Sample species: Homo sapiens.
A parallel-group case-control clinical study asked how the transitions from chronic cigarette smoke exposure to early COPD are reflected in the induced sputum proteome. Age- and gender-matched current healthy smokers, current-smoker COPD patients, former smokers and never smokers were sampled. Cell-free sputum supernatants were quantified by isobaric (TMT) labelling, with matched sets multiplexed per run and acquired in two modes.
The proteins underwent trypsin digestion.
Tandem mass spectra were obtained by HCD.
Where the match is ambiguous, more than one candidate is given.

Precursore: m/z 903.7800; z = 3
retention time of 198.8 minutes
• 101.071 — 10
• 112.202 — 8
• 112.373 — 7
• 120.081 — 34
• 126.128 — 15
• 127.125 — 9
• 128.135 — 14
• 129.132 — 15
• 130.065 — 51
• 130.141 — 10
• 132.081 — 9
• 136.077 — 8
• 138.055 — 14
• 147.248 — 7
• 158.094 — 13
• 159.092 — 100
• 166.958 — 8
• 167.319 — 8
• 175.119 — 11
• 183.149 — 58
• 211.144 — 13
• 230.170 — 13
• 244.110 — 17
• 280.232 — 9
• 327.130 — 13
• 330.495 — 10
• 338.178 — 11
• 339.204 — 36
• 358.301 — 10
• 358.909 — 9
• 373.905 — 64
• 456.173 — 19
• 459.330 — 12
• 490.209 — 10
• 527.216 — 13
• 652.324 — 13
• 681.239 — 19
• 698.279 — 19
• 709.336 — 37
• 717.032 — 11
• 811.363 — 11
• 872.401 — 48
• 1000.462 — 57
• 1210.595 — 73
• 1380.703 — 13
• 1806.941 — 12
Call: FAPDNEQNILWGLPLQYGWQYR at M+1
Estimated probability: 80%
Assignments: 101.071: imm. Q; 120.081: imm. F; 136.077: imm. Y; 158.094: y1-NH3; 159.092: imm. W; 175.119: y1; 183.149: internal LP-CO; 211.144: internal LP; 327.130: internal PDN; 338.178: y2; 339.204: internal PLQ; 456.173: internal PDNE; 652.324: y4; 709.336: y5; 872.401: y6; 1000.462: y7; 1210.595: y9; 1380.703: y11